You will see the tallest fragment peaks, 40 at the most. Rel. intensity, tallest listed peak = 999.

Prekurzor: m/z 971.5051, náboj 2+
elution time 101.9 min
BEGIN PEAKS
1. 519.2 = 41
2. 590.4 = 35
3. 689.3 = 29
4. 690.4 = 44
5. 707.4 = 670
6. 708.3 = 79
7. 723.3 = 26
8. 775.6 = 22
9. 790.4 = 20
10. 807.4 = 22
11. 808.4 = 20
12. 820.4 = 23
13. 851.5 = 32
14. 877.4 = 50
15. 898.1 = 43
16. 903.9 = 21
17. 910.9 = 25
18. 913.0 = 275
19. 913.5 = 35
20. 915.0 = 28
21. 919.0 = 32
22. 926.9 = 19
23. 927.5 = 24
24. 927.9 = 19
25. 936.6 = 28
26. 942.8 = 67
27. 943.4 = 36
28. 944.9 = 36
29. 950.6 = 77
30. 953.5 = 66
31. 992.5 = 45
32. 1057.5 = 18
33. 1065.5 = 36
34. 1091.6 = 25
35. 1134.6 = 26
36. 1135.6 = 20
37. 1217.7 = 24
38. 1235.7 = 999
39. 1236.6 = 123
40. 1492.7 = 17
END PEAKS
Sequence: [TMTpro]-FASLQVDGLPC[Carbamidomethyl]FNAV - 0.99
Chemical formula: C82[13C]7H137N19[15N]2O25S; Calculated mass: 1940.9991 Da; Mass error: -1.8 ppm; Explained intensity: 79%; Backbone bonds with an ion: 8 of 14; Source protein: Dimethylglycine oxidase (KY5_1140, A0A291Q3R3); Residues: 76-90; Taxon: Streptomyces formicae; Neutral mass: 1940.996 Da; Order not shown by the fragments: F1-L4, P10-C11, F12-A14
Peak assignments: 689.3 is y6-H2O; 690.4 is y6-NH3; 707.4 is y6; 708.3 is y6 13C; 723.3 is b4; 820.4 is y7; 851.5 is b5; 877.4 is y8; 913.0 is b14 2+; 950.6 is b6; 992.5 is y9; 1065.5 is b7; 1091.6 is y10; 1217.7 is b9-H2O; 1235.7 is b9; 1236.6 is b9 13C; 1492.7 is b11

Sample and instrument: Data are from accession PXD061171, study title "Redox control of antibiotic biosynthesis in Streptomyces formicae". Source species: Streptomyces formicae. Experimental condition: material: whole-cell biomass; medium: SFM agar; time: 5 days growth. The protein sample was treated with trypsin for digestion. Mass spectrometer Orbitrap Eclipse, fragmentation CID. Fragment tolerance: 0.5 m/z.